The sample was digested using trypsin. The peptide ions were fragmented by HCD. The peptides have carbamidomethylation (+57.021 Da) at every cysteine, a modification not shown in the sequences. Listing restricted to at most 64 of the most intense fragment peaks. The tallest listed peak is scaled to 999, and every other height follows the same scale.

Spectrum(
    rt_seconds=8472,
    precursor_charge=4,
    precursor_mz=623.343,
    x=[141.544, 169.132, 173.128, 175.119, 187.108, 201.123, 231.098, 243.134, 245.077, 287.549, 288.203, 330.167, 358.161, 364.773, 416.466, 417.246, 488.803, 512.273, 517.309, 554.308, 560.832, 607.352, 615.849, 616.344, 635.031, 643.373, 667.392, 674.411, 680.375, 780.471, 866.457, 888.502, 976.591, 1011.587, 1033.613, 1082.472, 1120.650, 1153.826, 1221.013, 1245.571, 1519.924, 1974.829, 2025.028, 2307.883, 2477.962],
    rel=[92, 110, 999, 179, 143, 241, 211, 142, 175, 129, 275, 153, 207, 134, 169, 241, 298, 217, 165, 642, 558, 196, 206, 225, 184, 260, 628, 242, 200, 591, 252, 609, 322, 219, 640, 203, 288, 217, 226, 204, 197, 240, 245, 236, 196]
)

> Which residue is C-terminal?
Arginine (R)

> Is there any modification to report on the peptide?
No modifications to list.

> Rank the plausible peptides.
SLTEVLIEDLEQSGPVLLHEIR
Posterior probability: 98%

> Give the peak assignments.
a2: 173.128
y4: 554.308
y9: 1033.613
y5: 667.392
y6: 780.471
y10 2+: 560.832
y8: 976.591
y8 2+: 488.803
y10: 1120.650
y2: 288.203
b6: 643.373
y3: 417.246
b2: 201.123
y11-NH3 2+: 616.344
b5-H2O: 512.273
internal TE: 231.098
internal IED: 358.161
y11-H2O 2+: 615.849
y12-H2O 2+: 680.375
y1: 175.119
internal ED: 245.077
y9 2+: 517.309
internal TEV: 330.167
internal IE: 243.134